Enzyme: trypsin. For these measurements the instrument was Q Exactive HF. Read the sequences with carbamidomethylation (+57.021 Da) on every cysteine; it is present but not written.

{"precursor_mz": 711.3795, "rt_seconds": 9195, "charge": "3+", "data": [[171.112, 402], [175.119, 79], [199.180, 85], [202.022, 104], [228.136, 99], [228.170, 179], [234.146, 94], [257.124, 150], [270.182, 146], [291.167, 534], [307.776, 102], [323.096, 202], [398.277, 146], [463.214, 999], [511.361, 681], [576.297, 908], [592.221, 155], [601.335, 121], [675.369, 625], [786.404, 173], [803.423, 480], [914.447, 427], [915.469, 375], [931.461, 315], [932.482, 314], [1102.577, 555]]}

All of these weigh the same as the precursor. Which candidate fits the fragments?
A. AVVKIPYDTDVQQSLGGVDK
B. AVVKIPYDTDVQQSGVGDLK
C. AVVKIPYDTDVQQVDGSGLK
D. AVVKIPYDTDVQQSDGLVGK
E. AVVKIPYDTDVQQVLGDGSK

Candidate E.

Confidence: very high
Peak annotations: 463.214 [y5], 576.297 [y6], 511.361 [b5], 675.369 [y7], 1102.577 [b10], 291.167 [y3], 803.423 [y8], 914.447 [y9-NH3], 171.112 [b2], 228.170 [internal VK], 786.404 [y8-NH3], 257.124 [internal QQ], 398.277 [b4], 270.182 [b3], 601.335 [b11++], 228.136 [internal VQ], 234.146 [y2]